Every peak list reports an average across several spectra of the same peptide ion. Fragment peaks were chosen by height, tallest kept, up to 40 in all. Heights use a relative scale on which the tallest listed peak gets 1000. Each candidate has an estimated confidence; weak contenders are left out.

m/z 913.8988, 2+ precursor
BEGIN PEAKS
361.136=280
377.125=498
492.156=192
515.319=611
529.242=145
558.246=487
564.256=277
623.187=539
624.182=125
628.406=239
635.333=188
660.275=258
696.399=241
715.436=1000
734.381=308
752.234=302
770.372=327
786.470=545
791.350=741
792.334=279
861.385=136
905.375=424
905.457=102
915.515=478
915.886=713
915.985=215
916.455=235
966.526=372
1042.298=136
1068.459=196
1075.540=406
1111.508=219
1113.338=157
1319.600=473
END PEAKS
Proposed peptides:
1. MNMMDEC[Carbamidomethyl]EASLQVLR (secure, 99%)
Elemental formula: C72H123N21O26S4 | Bonds covered: 10 of 14
Fragment assignments: b3 = 377.13, NMMD internal = 492.16, y4 = 515.32, b5 = 623.19, b5+i = 624.18, y5 = 628.41, y6 = 715.44, b6 = 752.23, y7 = 786.47, y13^2 = 791.35, parent-NH3^2 = 905.38, y8 = 915.52, y9 = 1075.54, y11 = 1319.60

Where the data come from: The sample derives from Zea mays. For these spectra the fragmentation method was CID.